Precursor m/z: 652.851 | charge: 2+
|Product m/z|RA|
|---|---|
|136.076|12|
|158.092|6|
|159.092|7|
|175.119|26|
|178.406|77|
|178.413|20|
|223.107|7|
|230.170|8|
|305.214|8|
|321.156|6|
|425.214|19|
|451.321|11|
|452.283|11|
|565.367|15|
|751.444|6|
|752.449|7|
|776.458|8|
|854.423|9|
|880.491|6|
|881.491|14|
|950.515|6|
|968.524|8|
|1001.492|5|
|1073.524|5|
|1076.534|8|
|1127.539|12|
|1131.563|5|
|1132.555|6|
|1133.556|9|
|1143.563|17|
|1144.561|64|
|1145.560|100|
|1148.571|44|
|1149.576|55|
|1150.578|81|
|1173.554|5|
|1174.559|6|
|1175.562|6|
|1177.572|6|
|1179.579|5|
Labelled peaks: 175.119: y1 +R, 425.214: y3 +SY, 452.283: b1 +[TMTpro]-F, 565.367: b2 +L, 751.444: b3 +W, 880.491: b4 +E, 158.092: y1-NH3, 321.156: y2-NH3, 136.076: Y immonium, 159.092: W immonium, 305.214: cleaved tag
Proposed peptide: [TMTpro]-FLWESYR (confidence 0.98)
Calculated monoisotopic mass: 1303.6886 Da; Bonds covered: 5 of 6; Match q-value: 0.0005; Observed mass: 1303.687 Da

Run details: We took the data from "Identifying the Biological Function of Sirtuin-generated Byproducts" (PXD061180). The analysed material came from Homo sapiens. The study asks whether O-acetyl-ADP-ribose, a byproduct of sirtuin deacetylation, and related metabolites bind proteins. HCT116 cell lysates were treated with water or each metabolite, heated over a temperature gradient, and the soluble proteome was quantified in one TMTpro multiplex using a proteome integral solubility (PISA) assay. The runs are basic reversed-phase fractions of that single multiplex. Recorded for this sample: strain: HCT116; material: cell lysate; extract: soluble fraction after 48-58 °C heat gradient; multiplexed treatments: water control, O-acetyl-ADP-ribose, ADP-ribose, nicotinamide, NAD, AMP (1 mM each). The peptides result from digestion with trypsin. MS instrument: Orbitrap Fusion Lumos | fragmentation: HCD.